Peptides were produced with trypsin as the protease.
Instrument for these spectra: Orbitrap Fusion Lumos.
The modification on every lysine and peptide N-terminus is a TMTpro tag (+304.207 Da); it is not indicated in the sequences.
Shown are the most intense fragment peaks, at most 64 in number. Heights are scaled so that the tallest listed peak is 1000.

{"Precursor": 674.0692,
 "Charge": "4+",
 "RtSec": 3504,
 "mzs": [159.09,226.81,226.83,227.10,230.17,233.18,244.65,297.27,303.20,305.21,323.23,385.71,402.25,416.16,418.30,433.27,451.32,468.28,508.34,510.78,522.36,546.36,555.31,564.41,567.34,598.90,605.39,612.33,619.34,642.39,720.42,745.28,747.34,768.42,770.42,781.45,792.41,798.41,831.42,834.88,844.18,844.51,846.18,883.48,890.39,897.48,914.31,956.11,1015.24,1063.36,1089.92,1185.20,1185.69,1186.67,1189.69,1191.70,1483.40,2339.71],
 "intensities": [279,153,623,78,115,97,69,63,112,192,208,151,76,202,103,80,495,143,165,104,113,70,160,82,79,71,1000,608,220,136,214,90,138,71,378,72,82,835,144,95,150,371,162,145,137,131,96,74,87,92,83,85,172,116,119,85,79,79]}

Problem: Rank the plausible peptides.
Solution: YSGWVESSDNDEHYDPGK - almost certain

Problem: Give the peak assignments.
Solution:
451.32 y1+
508.34 y2+
605.39 y3+
303.20 y3++
720.42 y4+
883.48 y5+
510.78 y6++
747.34 y10++
468.28 b1+
555.31 b2+
612.33 b3+
798.41 b4+
897.48 b5+
770.42 a4+
416.16 internal HYD
159.09 Imm-W
305.21 whole tag

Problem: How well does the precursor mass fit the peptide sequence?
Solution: Taking 674.0707 as the calculated m/z, the error equals -2.3 ppm.

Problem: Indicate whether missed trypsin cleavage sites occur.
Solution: None.